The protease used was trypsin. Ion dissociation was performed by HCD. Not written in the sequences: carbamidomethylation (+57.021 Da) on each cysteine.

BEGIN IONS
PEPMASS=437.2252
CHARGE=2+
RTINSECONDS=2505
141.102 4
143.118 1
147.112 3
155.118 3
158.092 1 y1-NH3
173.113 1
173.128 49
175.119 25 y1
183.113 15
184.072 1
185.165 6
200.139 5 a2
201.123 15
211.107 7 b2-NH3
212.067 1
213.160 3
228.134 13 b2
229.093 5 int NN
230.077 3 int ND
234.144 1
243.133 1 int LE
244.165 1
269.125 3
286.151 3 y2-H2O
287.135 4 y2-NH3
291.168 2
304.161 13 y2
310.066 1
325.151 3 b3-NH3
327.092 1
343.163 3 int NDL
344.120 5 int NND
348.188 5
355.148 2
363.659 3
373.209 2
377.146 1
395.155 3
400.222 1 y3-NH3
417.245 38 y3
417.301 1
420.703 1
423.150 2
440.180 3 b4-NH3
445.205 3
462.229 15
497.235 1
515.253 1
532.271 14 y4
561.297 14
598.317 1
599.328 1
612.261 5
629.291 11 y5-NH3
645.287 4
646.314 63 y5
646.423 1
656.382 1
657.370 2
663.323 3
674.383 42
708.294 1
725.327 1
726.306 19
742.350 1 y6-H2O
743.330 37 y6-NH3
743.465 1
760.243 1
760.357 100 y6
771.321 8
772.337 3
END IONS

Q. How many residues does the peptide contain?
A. The peptide is 7 residues long.

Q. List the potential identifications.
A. INNDLER, confident

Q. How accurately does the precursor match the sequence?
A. Computed m/z 437.2249, giving +0.7 ppm error.